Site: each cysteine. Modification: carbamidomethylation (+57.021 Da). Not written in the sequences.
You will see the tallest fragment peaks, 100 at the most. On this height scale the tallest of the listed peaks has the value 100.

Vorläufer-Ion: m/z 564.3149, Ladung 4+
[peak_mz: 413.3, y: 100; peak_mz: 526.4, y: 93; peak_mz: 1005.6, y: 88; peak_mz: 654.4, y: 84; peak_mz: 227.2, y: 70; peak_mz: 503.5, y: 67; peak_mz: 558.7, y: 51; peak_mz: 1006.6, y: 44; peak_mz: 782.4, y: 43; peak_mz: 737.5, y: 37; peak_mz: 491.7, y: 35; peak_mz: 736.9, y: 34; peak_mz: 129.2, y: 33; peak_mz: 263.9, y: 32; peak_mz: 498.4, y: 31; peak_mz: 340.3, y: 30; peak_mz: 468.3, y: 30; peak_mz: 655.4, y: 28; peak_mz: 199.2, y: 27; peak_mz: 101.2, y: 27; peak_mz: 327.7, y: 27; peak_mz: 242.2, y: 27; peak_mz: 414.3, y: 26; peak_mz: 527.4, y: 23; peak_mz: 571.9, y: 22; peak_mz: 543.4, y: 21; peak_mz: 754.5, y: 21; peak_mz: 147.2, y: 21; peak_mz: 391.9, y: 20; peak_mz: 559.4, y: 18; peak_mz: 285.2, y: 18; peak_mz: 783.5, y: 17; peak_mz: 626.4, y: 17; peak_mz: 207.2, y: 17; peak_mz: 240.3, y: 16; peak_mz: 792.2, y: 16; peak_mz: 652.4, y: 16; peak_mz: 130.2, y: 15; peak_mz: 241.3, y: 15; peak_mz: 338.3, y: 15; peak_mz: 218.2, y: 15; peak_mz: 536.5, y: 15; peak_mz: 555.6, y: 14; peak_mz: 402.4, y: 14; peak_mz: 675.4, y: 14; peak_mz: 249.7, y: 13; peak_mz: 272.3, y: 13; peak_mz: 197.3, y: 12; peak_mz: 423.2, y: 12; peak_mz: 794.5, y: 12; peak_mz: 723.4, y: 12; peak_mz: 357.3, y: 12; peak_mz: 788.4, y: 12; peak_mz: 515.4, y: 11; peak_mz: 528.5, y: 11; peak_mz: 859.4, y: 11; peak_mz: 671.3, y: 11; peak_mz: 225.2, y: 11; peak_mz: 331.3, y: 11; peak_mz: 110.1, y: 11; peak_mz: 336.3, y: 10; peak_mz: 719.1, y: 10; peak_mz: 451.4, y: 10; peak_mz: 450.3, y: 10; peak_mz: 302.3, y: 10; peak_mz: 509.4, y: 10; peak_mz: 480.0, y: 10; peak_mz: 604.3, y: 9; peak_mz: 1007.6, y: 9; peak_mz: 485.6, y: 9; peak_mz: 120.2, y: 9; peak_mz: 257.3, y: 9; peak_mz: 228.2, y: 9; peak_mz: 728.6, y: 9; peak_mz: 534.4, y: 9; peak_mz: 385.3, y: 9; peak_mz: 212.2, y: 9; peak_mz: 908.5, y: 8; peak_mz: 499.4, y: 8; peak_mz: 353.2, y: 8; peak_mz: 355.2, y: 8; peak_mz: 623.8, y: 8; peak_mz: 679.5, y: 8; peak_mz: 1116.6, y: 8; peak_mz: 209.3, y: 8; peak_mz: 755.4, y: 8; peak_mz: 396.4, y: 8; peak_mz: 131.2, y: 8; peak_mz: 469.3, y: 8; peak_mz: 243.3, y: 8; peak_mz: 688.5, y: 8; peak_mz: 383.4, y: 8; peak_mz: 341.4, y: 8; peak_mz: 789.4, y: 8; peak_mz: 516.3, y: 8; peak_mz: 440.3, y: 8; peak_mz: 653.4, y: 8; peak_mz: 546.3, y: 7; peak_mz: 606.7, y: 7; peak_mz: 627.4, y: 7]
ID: RQQLQQPEIQPNAAHLALAK
Confidence in the match: near certain
Modified residues: none
Chemical formula: C98H164N32O29
Calculated monoisotopic mass: 2253.2342 Da
Error: -1.6 ppm
Matched intensity: 55%
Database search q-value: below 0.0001
Neutral mass: 2253.230 Da
Order not shown by the fragments: R1-Q2, I9-Q10
Explained peaks:
Imm-H 110.1
a1 or y1-H2O 129.2
y1 147.2
b3++ 207.2
y2 218.2
b4++ 263.9
b2 285.2
b5++ 327.7
y3 331.3
a3 or y4-NH3 385.3
b6++ 391.9
y4 402.4
b3 413.3
b3 iso1 414.3
b7++ 440.3
y14+++ 491.7
y5-NH3 or a4 498.4
y10++ 503.5
b4-NH3 509.4
y5 515.4
b4 526.4
b4 iso1 527.4
y12++ 623.8
a5 626.4
y6 652.4
y6 iso1 653.4
b5 654.4
b5 iso1 655.4
y13++ 688.5
y7 723.4
y14++ 736.9
a6 754.5
b6 782.4
b6 iso1 783.5
y8 794.5
y9 908.5
y10 1005.6
y10 iso1 1006.6

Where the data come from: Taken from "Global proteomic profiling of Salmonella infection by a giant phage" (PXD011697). Proteins were cut into peptides with trypsin. Analysis was carried out on Orbitrap Fusion Lumos. Fragment m/z values are accurate only to about 0.5.